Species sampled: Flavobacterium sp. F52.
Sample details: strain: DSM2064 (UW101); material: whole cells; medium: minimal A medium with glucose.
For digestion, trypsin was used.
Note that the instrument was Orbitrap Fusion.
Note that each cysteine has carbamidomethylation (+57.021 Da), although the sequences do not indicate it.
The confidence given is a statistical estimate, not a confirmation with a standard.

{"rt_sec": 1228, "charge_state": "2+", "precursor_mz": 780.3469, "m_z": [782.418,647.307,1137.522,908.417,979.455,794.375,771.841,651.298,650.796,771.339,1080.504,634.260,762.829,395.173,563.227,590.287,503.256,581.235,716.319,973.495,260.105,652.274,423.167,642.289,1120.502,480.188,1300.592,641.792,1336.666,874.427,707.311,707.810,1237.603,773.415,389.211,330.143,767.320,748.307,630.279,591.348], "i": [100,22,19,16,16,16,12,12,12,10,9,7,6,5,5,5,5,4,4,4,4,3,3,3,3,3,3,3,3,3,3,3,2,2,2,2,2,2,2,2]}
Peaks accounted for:
m/z 389.211: y3
m/z 503.256: y4
m/z 590.287: y5
m/z 647.307: y6
m/z 794.375: y7
m/z 908.417: y8
m/z 979.455: y9
m/z 1080.504: y10
m/z 1137.522: y11
m/z 1300.592: y12
m/z 650.796: y12²⁺
m/z 716.319: y13²⁺
m/z 260.105: b3
m/z 423.167: b4
m/z 480.188: b5
m/z 581.235: b6
m/z 652.274: b7
m/z 630.279: y6-NH3
m/z 1120.502: y11-NH3
m/z 641.792: y12-H2O²⁺
m/z 642.289: y12-NH3²⁺
m/z 707.311: y13-H2O²⁺
m/z 563.227: b6-H2O
m/z 634.260: b7-H2O
m/z 748.307: b8-H2O
m/z 395.173: a4
m/z 771.339: prec-H2O²⁺
m/z 651.298: y12²⁺ M+1
m/z 707.810: y13-H2O²⁺ M+1
m/z 771.841: prec-H2O²⁺ M+1
Putative IDs:
1) AGMYGTANFGSNNQK | 99%
Modified residues: none
Theoretical neutral mass: 1558.6834 Da
Backbone bonds with an ion: 11 of 14
Precursor neutral mass: 1558.679 Da
Order not shown by the fragments: A1-G2, N13-K15